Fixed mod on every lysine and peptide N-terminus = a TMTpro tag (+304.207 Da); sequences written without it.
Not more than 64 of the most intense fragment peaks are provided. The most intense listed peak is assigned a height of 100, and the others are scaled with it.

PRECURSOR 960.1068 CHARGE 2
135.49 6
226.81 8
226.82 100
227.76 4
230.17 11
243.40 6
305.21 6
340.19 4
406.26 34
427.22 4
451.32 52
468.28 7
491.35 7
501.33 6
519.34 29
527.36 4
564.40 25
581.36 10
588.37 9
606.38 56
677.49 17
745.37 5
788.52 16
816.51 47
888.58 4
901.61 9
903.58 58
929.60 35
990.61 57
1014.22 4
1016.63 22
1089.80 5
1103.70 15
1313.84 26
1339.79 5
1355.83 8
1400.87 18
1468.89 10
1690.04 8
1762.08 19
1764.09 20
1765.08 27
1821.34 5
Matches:
1) TISPLISPELLK | 99%
Modified residues: only the fixed ones; Calculated monoisotopic mass: 1918.2000 Da; Backbone bonds with an ion: 9 of 11; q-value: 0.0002; Neutral mass: 1918.199 Da; Residues whose order the peaks leave open: P4-L5, P8-E9
Marked peaks:
ion	m/z
cleaved tag	305.21
internal-PEL	340.19
b1	406.26
internal-ISPE	427.22
y1	451.32
a2	491.35
b2-H2O	501.33
b2	519.34
y2	564.40
b3-H2O	588.37
b3	606.38
y3	677.49
y4-H2O	788.52
b5	816.51
a6	901.61
y5	903.58
b6	929.60
y6	990.61
b7	1016.63
y7	1103.70
y9	1313.84
y10	1400.87
b11	1468.89

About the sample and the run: Proteolysis was carried out with trypsin. Run on Orbitrap Fusion Lumos.